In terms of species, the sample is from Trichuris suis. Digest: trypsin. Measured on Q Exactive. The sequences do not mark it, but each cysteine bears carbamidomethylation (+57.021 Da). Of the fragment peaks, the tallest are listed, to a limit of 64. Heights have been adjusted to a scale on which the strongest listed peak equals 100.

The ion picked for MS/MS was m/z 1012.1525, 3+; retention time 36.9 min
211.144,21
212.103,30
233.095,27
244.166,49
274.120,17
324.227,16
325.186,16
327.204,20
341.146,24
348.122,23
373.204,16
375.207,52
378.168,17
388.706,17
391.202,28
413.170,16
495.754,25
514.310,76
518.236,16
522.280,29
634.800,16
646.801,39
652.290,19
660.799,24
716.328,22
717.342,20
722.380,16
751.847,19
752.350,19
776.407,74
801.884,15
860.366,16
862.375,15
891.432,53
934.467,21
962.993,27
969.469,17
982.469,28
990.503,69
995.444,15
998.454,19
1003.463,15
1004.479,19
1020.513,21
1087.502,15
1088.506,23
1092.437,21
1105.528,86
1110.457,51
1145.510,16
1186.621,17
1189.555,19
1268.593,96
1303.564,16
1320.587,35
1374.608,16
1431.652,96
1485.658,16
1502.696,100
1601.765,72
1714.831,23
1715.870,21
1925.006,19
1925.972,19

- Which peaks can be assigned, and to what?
  211.14 PL internal; 212.10 NP internal; 233.10 b_2; 244.17 y_2; 324.23 PLI internal; 325.19 NPL internal; 348.12 b_3; 378.17 YDV internal; 388.71 y_6++; 495.75 y_8++; 514.31 y_4; 634.80 y_10++; 652.29 b_12-NH3++; 660.80 b_12++; 716.33 y_11++; 717.34 b_13++; 751.85 y_12++; 752.35 y_12++ M+1; 776.41 y_6; 891.43 y_7; 962.99 y_16++; 990.50 y_8; 1088.51 y_9-NH3; 1092.44 b_10-H2O; 1105.53 y_9; 1110.46 b_10; 1268.59 y_10; 1303.56 b_12-NH3; 1320.59 b_12; 1431.65 y_11; 1485.66 y_12-NH3; 1502.70 y_12; 1601.77 y_13; 1714.83 y_14

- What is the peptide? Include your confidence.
  TMDNSDGFKNPLIVAYYDVDFDRNPK - 0.90

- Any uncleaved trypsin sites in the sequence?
  Missed sites: 2, after K9 and R23.

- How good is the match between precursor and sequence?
  Error +5.9 ppm vs. calculated m/z 1012.1466.